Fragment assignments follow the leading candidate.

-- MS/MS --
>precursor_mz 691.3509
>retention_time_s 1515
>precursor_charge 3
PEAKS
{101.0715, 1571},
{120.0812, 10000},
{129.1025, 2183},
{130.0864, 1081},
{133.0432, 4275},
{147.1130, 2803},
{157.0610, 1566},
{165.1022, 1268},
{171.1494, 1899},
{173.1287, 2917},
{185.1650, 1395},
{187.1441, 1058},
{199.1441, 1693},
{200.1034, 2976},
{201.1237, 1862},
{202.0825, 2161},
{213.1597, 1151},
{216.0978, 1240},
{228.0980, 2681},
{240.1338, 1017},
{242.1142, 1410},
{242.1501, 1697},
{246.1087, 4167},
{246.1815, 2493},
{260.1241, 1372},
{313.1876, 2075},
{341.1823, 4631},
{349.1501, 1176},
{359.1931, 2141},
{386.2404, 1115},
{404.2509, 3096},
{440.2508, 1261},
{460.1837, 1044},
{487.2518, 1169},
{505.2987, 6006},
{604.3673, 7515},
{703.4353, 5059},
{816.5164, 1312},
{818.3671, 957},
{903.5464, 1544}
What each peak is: 147.1130 = y1 +K, 246.1815 = y2 +V, 404.2509 = y4 +GT, 505.2987 = y5 +T, 604.3673 = y6 +V, 703.4353 = y7 +V, 816.5164 = y8 +L, 903.5464 = y9 +S, 246.1087 = b3 +SGT, 359.1931 = b4 +L, 487.2518 = b5 +Q, 129.1025 = y1-H2O, 130.0864 = y1-NH3, 386.2404 = y4-H2O, 228.0980 = b3-H2O, 341.1823 = b4-H2O, 818.3671 = b8-NH3, 171.1494 = int(VV-CO), 173.1287 = int(SL-CO), 185.1650 = int(LV-CO), 199.1441 = int(VV), 201.1237 = int(SL), 202.0825 = int(SN), 213.1597 = int(LV), 216.0978 = int(QS), 242.1142 = int(TGT-H2O), 242.1501 = int(LQ), 260.1241 = int(TGT), 349.1501 = int(SNF), 101.0715 = Q immonium, 120.0812 = F immonium, 133.0432 = C(cam) immonium
First choice: SGTLQSNFC(cam)SSSLVVTGTVK (confidence 0.99)
Elemental formula: C87H146N24O32S
Precursor mass error: +2.6 ppm
Matched intensity: 87%
Source protein: Procollagen C-endopeptidase enhancer 1 (Pcolce, Q61398)
Species: Mus musculus
Measured neutral mass: 2071.031 Da
Order taken from the database: S1-T3, S6-S11, G17-T18

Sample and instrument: The sample under study is from Mus musculus. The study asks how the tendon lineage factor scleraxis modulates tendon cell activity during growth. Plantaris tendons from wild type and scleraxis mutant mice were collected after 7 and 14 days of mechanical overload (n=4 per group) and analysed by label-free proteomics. Sample details: material: plantaris tendon; genotype: wild type; treatment: mechanical overload; time: 14 days overload; extract: 4 M guanidine-HCl soluble fraction. Proteolytic enzyme: trypsin. Data were collected on Q Exactive.